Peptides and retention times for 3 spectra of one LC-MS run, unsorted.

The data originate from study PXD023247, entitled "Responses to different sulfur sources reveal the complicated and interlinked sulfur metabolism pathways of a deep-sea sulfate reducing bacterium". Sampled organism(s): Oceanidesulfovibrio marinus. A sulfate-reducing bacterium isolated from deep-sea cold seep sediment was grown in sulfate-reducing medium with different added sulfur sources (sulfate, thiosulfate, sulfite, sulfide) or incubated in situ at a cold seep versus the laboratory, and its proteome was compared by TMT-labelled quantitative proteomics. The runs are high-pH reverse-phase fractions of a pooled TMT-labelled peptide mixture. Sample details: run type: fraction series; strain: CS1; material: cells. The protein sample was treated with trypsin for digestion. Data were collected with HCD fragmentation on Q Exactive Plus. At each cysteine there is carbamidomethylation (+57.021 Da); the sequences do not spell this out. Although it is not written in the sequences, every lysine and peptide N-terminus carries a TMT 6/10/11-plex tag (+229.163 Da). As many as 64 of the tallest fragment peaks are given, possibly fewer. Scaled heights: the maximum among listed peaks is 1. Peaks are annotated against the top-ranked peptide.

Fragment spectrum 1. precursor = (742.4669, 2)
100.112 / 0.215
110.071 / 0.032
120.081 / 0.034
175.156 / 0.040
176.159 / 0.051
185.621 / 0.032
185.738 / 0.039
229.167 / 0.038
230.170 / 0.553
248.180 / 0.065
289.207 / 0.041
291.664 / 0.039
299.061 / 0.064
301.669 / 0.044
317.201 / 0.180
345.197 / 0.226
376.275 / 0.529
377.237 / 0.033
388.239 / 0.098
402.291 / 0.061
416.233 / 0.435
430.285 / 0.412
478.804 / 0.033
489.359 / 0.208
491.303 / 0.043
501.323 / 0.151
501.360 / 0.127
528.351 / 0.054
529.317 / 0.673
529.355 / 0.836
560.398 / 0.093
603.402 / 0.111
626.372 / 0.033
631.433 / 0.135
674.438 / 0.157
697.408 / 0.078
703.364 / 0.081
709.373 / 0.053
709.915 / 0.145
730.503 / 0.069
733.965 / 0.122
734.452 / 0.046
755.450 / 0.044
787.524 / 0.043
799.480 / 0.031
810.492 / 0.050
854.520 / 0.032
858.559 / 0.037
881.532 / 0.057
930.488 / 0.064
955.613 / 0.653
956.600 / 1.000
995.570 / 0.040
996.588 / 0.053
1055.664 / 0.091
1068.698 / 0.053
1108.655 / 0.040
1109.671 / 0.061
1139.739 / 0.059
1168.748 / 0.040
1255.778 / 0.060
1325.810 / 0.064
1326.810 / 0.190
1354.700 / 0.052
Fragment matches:
  376.275 y1 +K
  489.359 y2 +L
  603.402 y3 +N
  674.438 y4 +A
  787.524 y5 +L
  858.559 y6 +A
  955.613 y7 +P
  1068.698 y8 +L
  1139.739 y9 +A
  345.197 b1 +D
  416.233 b2 +A
  529.317 b3 +L
  626.372 b4 +P
  697.408 b5 +A
  810.492 b6 +L
  881.532 b7 +A
  995.570 b8 +N
  1108.655 b9 +L
  317.201 a1
  388.239 a2
  501.323 a3
  230.170 cleaved tag
Assignment: DALPALANLK
Certainty: firm
Retention time: 46.8 min

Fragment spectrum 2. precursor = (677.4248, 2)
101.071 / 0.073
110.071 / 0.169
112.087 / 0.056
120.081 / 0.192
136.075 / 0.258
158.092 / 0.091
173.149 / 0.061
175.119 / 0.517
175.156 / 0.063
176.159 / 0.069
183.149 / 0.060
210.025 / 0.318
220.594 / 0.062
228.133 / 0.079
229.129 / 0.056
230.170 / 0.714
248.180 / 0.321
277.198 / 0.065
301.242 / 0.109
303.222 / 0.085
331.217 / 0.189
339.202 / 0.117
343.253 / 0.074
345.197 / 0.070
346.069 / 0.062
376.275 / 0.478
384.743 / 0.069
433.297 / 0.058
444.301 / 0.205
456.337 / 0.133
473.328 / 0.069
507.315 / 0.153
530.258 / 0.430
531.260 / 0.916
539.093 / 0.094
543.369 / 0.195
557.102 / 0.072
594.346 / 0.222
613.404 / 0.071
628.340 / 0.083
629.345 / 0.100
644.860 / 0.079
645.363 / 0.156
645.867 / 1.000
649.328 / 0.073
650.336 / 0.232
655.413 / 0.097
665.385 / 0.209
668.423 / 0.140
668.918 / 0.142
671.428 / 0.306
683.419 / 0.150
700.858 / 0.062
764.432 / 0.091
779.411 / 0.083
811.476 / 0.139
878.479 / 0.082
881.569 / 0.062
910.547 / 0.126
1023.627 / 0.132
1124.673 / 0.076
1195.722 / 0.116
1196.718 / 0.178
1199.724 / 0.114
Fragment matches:
  175.119 y1 +R
  683.419 y6
  811.476 y7 +Q
  910.547 y8 +V
  1023.627 y9 +L
  331.217 b1 +T
  444.301 b2 +L
  543.369 b3 +V
  671.428 b4 +Q
  881.569 b6 +PL
  158.092 y1-NH3
  229.129 y2-NH3
  303.222 a1
  668.423 p-H2O^2
  339.202 QPL internal
  101.071 imm(Q)
  112.087 imm(R-NH3)
  230.170 cleaved tag
Assignment: TLVQPLQVAR
Certainty: firm
Retention time: 35.7 min

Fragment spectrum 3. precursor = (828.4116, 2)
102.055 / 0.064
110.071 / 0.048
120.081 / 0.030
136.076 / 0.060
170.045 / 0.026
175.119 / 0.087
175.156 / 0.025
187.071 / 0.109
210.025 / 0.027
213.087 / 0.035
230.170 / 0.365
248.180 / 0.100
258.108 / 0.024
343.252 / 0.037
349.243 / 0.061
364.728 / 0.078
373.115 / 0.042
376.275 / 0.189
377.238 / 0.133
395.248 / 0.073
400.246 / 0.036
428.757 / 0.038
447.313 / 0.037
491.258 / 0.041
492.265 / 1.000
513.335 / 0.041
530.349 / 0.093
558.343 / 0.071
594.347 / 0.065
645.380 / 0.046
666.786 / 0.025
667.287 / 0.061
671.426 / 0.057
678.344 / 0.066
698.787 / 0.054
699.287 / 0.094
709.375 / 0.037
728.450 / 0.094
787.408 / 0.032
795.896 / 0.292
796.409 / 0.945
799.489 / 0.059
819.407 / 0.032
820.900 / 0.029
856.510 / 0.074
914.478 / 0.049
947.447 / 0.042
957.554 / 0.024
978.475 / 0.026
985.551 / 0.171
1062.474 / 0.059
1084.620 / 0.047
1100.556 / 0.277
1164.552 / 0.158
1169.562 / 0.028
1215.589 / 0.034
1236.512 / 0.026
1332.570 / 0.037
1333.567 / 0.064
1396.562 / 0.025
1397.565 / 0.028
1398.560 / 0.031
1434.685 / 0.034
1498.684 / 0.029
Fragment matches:
  376.275 y1 +K
  447.313 y2 +A
  594.347 y3 +M(+15.99)
  709.375 y4 +D
  978.475 y7 +GPD
  1164.552 y8 +W
  377.238 b1 +F
  492.265 b2 +N(+0.98)
  678.344 b3 +W
  947.447 b6 +GPD
  1062.474 b7 +D
  530.349 y3-CH4SO
  645.380 y4-CH4SO
  914.478 y7-CH4SO
  1100.556 y8-CH4SO
  1215.589 y9-CH4SO
  349.243 a1
  796.409 p-CH4SO^2
  819.407 p-H2O^2
  120.081 imm(F)
  230.170 cleaved tag
Assignment: FN(+0.98)WGPDDM(+15.99)AK
Certainty: firm
Retention time: 37.2 min